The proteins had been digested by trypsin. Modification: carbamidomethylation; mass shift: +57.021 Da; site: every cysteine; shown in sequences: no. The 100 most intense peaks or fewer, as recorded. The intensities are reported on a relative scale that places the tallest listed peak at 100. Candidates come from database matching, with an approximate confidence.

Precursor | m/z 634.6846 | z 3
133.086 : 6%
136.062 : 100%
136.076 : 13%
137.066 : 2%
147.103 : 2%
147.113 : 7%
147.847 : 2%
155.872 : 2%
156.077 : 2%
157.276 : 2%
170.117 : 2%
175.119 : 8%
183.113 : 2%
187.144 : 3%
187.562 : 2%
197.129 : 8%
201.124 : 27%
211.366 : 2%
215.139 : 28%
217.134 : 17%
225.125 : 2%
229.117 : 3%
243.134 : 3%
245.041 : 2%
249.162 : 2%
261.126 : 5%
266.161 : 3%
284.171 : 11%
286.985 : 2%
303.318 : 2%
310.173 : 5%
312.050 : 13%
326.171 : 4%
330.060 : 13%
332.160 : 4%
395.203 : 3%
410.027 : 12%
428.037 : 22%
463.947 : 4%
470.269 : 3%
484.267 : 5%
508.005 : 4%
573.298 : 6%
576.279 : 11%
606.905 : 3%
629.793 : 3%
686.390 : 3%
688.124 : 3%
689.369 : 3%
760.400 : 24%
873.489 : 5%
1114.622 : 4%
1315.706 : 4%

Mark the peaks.
147.113 y1; 284.171 y2; 576.279 y4; 689.369 y5; 760.400 y6; 873.489 y7; 1114.622 y10; 243.134 b2; 266.161 y2-H2O; 395.203 y3-H2O; 225.125 b2-H2O; 326.171 b3-H2O; 215.139 a2; 332.160 int(PFS); 136.076 immonium Y

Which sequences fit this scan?
EITPFSLGALIALYEHK 99%

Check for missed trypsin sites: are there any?
Zero missed sites.

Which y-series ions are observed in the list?
y1, y2, y4, y5, y6, y7 and y10.